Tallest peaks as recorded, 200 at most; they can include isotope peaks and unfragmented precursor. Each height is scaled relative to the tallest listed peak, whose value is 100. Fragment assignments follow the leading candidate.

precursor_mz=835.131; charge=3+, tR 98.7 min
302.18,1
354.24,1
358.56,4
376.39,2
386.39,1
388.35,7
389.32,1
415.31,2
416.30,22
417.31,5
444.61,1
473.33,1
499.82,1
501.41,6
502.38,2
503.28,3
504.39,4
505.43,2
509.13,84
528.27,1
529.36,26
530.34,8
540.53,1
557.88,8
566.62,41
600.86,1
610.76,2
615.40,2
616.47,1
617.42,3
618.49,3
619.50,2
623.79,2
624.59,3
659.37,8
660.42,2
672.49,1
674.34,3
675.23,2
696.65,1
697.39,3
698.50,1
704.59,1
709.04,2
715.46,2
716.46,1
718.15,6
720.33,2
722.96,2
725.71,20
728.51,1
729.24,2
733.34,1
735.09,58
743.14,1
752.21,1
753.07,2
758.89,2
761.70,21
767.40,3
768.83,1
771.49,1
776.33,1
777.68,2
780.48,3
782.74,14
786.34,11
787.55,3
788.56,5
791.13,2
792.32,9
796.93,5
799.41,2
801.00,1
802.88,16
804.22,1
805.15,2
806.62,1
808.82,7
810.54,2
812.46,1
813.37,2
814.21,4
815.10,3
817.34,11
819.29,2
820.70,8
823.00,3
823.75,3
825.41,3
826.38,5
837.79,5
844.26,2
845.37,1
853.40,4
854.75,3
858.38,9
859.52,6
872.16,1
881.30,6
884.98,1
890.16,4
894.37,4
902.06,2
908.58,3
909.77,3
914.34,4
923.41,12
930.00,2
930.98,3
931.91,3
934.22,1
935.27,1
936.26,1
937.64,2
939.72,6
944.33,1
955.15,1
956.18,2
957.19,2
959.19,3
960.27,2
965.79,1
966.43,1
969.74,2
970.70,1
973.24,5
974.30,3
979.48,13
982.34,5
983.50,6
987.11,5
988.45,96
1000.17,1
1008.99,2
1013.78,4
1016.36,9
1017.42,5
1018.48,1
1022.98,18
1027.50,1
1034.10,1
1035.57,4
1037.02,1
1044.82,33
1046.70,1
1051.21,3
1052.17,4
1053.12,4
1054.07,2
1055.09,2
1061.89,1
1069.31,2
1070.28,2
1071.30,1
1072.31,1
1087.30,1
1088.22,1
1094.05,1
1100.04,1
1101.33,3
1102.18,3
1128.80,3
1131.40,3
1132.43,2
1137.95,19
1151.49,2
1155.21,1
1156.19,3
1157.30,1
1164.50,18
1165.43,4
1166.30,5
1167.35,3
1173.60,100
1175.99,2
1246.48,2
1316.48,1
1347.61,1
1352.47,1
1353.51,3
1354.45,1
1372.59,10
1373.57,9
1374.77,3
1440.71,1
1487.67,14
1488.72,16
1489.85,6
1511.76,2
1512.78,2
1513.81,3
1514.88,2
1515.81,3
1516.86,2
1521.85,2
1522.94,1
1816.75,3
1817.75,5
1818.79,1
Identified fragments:
388.35 → a1
416.30 → b1
417.31 → b1 M+1
501.41 → a2
509.13 → y5++
529.36 → b2
530.34 → b2 M+1
566.62 → y6++
659.37 → y4
660.42 → y4 M+1
718.15 → y9++
725.71 → b4
735.09 → b13+++
761.70 → y10++
786.34 → b15+++
817.34 → y11-H2O++ or y11-NH3++
853.40 → b5
890.16 → y12++
923.41 → b12++
939.72 → y13++
979.48 → y14-NH3++ or y14-H2O++
988.45 → y14++
1044.82 → y15++
1372.59 → b10
1373.57 → b10 M+1
1487.67 → b11
Rank 1: [TMT6plex]-WLPVQESSTDDK[TMT6plex]K[TMT6plex]PGE
Match probability: 99%
PTMs: a TMT 6/10/11-plex tag on the N-terminus, a TMT 6/10/11-plex tag on K12 and a TMT 6/10/11-plex tag on K13
Formula: C103[13C]12H182N23[15N]3O35
Theoretical neutral mass: 2502.3575 Da
Matched intensity: 46%
Cleavages seen: 12 of 15
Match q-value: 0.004
Protein match: Signal peptidase complex subunit 1 (SPCS1, Q9Y6A9)
Residues: 144-159
Taxon: Homo sapiens
Neutral mass: 2502.371 Da
Residues whose order the peaks leave open: S8-D10, P14-G15

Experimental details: Taxonomy: Homo sapiens. Recorded for this sample: run type: fraction series; material: hiPSC-derived pancreatic endocrine cells and adult pancreatic islets (mixed in TMT pool); extract: basic pH reversed-phase peptide fraction. Peptides were produced with trypsin as the protease. Instrument: Orbitrap Fusion, CID. Fragment tolerance: 0.5 m/z.